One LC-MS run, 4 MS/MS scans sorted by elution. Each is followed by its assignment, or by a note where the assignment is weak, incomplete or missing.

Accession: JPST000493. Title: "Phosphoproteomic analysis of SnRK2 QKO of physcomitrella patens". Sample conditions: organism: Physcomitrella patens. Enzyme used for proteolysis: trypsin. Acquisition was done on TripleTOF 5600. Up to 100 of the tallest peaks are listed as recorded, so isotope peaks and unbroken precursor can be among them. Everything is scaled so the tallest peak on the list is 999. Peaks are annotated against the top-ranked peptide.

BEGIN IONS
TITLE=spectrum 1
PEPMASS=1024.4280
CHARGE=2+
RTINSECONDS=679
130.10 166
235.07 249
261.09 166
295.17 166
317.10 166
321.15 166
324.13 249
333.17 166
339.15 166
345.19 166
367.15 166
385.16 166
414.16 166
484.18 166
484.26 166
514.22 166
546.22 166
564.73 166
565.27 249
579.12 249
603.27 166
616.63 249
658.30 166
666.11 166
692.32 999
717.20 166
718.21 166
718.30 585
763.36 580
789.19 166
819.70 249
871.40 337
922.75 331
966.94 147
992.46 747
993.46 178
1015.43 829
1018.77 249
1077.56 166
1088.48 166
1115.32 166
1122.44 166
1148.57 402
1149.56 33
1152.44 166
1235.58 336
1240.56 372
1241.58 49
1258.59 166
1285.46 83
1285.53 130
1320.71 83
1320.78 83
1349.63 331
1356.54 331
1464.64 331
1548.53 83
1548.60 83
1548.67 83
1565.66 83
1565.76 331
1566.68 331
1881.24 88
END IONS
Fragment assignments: 692.32 y6, 763.36 y7, 992.46 y10, 1148.57 y12, 1235.58 y13, 1349.63 y14, 1464.64 y15, 1356.54 b14, 1548.67 y16-NH3, 1015.43 p-H2O²⁺, 546.22 internal-PFDGE, 993.46 y10 M+1
Candidate: ES[Phospho]SVTDNSGVTGAAPFDGEK, weak; else ESS[Phospho]VTDNSGVTGAAPFDGEK, weak
These differ only in where the modification sits.
Precursor neutral mass: 2046.841 Da

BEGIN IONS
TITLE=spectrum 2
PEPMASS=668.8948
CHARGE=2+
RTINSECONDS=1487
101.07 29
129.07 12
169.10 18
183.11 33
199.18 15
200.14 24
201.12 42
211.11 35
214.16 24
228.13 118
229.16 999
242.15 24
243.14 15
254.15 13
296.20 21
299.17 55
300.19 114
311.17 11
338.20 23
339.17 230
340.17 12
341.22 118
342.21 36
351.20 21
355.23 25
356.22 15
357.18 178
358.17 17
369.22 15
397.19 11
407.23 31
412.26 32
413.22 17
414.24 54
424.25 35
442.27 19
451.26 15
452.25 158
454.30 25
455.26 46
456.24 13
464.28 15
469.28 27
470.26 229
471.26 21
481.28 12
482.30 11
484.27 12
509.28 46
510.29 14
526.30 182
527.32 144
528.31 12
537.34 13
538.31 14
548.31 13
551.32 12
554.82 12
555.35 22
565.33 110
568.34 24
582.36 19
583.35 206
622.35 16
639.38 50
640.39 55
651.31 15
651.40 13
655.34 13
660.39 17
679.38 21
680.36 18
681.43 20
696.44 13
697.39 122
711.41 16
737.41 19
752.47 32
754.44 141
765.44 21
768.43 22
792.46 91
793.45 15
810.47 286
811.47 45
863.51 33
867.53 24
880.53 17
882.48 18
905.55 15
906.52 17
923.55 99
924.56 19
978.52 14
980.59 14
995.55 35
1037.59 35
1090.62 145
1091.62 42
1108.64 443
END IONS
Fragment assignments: 810.47 y7, 923.55 y8, 242.15 b2, 414.24 b4, 527.32 b5, 792.46 y7-H2O, 793.45 y7-NH3, 905.55 y8-H2O, 906.52 y8-NH3, 510.29 b5-NH3, 101.07 a1, 214.16 a2, 660.39 p-NH3²⁺, 811.47 y7 M+1
Candidate: QITALSSYVVKK, strong
Modifications: none | Intensity explained: 15% | Bond coverage: 3 of 11 | Precursor neutral mass: 1335.775 Da

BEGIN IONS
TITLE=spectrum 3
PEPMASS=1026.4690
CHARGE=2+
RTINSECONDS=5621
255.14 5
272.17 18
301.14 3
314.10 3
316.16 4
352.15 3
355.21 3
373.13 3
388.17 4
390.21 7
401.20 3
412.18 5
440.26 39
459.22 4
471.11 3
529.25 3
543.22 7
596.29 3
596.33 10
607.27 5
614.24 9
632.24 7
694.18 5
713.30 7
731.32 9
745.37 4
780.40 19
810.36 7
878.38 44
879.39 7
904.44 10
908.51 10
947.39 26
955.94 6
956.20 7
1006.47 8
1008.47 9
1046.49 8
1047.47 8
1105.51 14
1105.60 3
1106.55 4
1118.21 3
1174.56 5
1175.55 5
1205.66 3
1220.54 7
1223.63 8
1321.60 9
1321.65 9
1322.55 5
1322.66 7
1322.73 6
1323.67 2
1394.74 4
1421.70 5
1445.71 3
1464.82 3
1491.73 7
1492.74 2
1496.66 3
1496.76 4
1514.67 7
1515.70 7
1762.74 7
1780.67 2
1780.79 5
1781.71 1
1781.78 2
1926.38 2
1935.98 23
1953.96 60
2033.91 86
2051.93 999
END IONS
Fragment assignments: 272.17 y2, 440.26 y4, 878.38 y8, 1006.47 y9, 1491.73 y14, 731.32 b8, 947.39 b10, 1174.56 b12, 255.14 y2-NH3, 780.40 y8-H3PO4, 1223.63 y12-H3PO4, 614.24 b7-H2O, 1762.74 b18-H2O, 2051.93 p, 879.39 y8 M+1, 1492.74 y14 M+1
Candidate: EDSSAAAVTDVKPSSS[Phospho]PAPR, weak; else EDSSAAAVTDVKPSS[Phospho]SPAPR, very weak; else EDSSAAAVTDVKPS[Phospho]SSPAPR, very weak
These differ only in where the modification sits.
Precursor neutral mass: 2050.923 Da

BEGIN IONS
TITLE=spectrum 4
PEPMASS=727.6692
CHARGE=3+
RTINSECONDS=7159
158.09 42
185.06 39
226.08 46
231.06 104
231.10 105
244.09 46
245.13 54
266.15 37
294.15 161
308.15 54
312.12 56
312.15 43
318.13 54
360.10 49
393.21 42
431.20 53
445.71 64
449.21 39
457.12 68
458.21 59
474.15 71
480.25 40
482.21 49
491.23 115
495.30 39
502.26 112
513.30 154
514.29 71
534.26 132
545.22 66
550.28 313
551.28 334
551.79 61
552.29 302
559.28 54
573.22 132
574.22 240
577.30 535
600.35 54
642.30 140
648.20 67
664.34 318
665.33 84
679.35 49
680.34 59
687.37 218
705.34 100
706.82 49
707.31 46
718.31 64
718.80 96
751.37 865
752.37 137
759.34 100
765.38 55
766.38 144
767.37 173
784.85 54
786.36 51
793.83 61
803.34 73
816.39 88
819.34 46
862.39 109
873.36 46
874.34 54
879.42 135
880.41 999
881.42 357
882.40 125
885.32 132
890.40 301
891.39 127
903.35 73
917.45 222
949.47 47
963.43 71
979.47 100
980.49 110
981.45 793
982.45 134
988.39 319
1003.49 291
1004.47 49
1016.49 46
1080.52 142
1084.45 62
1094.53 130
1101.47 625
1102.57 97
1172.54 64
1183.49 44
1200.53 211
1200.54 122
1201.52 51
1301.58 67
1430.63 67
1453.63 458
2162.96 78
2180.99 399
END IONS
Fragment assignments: 294.15 y2, 480.25 y4, 577.30 y5, 664.34 y6, 751.37 y7, 880.41 y8, 981.45 y9, 491.23 y9²⁺, 1080.52 y10, 431.20 b5, 988.39 b10, 1101.47 b11, 1200.54 b12, 1301.58 b13, 1430.63 b14, 759.34 b15²⁺, 559.28 y5-H2O, 687.37 y7-CH4SO, 862.39 y8-H2O, 949.47 y19-H3PO4²⁺, 226.08 b3-NH3, 890.40 b10-H3PO4, 445.71 b10-H3PO4²⁺, 1003.49 b11-H3PO4, 1084.45 b11-NH3, 502.26 b11-H3PO4²⁺, 1102.57 b12-H3PO4, 551.79 b12-H3PO4²⁺, 642.30 b13-H2O²⁺, 706.82 b14-H2O²⁺, 707.31 b14-NH3²⁺, 1172.54 a12, 2180.99 p, 231.10 internal-TE, 752.37 y7 M+1, 881.42 y8 M+1, 982.45 y9 M+1
Candidate: NAGSTHPT[Phospho]AALVTESSPSVM[Oxidation]K, moderate; else NAGST[Phospho]HPTAALVTESSPSVM[Oxidation]K, very weak; else NAGS[Phospho]THPTAALVTESSPSVM[Oxidation]K, very weak
These differ only in where the modification sits.
Precursor neutral mass: 2179.986 Da